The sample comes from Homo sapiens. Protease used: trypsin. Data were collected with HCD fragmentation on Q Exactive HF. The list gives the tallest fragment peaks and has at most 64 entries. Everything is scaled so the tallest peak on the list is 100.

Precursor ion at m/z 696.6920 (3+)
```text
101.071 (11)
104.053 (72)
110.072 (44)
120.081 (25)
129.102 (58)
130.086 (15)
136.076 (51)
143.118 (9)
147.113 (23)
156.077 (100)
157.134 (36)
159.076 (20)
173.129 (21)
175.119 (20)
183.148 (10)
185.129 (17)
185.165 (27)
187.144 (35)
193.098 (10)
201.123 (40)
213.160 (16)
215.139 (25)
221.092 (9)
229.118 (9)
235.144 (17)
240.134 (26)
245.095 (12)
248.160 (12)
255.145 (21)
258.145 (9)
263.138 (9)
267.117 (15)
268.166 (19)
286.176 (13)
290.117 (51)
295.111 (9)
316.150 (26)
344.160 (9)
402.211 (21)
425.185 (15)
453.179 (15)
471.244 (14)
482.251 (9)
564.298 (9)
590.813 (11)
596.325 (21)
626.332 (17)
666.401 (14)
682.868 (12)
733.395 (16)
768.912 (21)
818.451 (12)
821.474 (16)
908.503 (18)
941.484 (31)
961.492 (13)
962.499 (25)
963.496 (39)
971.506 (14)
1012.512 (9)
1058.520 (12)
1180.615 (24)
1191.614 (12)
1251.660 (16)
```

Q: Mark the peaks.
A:
mz,ion
156.08,y(1)
255.15,y(2)
596.33,y(5)
821.47,y(7)
908.50,y(8)
1180.62,y(11)
590.81,y(11)^2
1251.66,y(12)
626.33,y(12)^2
682.87,y(13)^2
733.40,y(14)^2
768.91,y(15)^2
818.45,y(16)^2
159.08,b(2)
290.12,b(3)
453.18,b(4)
425.19,a(4)
157.13,int. LA-CO
185.13,int. LA
187.14,int. TL-CO
215.14,int. TL
235.14,int. YV-CO
263.14,int. YV
267.12,int. MY-CO
268.17,int. ATL-H2O
286.18,int. ATL
295.11,int. MY
666.40,int. PKPLMV
101.07,imm Q
104.05,imm M
110.07,imm H
136.08,imm Y

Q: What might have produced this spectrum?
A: TGMYVATLAGSQSPKPLMVH
Certainty: very strong
Next best: -

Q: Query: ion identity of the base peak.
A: What appears at m/z 156.077 is y(1), namely the last residue (H), charge 1+.

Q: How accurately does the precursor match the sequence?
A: Theoretical m/z 696.6921; mass error -0.1 ppm.